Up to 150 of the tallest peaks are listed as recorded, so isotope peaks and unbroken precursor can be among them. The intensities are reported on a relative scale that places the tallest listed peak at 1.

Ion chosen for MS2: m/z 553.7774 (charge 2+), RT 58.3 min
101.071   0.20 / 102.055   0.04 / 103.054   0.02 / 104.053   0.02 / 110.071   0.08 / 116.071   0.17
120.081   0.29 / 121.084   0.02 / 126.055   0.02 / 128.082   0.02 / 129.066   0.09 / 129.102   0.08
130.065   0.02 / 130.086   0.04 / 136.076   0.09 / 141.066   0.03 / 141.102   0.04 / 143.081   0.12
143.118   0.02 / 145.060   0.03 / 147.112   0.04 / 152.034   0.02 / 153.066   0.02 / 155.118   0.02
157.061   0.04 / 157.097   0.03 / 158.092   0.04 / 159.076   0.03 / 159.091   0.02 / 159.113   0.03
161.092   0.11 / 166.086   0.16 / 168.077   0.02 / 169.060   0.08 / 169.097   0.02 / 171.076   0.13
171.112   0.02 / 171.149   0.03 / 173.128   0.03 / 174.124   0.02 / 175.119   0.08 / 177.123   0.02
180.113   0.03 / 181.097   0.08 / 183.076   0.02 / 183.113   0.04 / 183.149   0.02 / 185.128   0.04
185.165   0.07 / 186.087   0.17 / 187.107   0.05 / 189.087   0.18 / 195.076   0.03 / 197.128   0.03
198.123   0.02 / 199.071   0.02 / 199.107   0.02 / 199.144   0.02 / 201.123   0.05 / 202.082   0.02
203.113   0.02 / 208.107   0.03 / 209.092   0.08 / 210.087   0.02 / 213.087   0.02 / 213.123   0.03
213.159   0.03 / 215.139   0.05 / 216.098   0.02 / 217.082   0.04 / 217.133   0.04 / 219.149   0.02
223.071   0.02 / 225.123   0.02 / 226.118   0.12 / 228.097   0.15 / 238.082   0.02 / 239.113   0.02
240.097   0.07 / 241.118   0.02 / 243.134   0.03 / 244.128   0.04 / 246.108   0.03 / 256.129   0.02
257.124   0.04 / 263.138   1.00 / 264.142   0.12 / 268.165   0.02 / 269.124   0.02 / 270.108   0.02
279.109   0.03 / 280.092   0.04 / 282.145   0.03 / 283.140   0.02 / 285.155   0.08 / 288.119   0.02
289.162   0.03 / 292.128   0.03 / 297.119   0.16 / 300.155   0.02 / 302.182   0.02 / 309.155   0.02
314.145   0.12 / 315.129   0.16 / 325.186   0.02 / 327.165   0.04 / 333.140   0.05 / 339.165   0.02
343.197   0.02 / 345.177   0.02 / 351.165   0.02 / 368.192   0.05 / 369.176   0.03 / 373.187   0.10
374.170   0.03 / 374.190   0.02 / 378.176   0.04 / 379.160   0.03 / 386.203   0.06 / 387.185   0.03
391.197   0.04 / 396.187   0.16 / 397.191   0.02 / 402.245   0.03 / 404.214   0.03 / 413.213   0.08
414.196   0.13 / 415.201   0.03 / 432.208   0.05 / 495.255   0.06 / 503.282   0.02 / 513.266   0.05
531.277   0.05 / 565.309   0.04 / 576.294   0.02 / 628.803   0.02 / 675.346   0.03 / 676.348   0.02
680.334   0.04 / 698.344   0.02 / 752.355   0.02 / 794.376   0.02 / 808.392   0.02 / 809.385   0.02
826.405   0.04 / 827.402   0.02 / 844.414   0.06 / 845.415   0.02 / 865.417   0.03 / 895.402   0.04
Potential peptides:
1. STGSVVGQQPF: 99%
Modifications: none
Elemental formula: C48H75N13O17
Theoretical neutral mass: 1105.5404 Da
Share of listed intensity explained: 48%
Cleavages seen: 8 of 10
Protein's organism: Brugia malayi
Precursor neutral mass: 1105.540 Da
Order taken from the database: S1-T2, G7-Q8
Fragment assignments: 101.071 (immonium Q), 120.081 (immonium F), 121.084 (immonium F 13C), 161.092 (a2), 166.086 (y1), 171.076 (b2-H2O), 189.087 (b2), 226.118 (int. GSV-H2O), 228.097 (b3-H2O), 244.128 (int. GSV), 246.108 (b3), 263.138 (y2), 264.142 (y2 13C), 285.155 (int. VGQ), 314.145 (int. GQQ), 315.129 (b4-H2O), 333.140 (b4), 343.197 (int. GSVV), 345.177 (int. TGSV), 373.187 (y3-H2O), 374.170 (y3-NH3), 374.190 (y3-H2O 13C), 391.197 (y3), 404.214 (a5), 413.213 (int. VGQQ), 414.196 (b5-H2O), 415.201 (b5-H2O 13C), 432.208 (b5), 503.282 (a6), 513.266 (b6-H2O), 531.277 (b6), 675.346 (y6), 676.348 (y6 13C), 698.344 (b8-H2O), 826.405 (b9-H2O), 827.402 (b9-H2O 13C), 844.414 (b9), 845.415 (b9 13C)

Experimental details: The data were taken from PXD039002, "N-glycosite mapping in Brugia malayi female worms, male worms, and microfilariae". Organism(s): Brugia malayi. Experimental condition: material: microfilariae; time: microfilariae; treatment: PNGase F deglycosylation in 18O water; extract: total tryptic peptides (no enrichment). Enzyme: trypsin. Mass spectrometer Q Exactive, fragmentation HCD.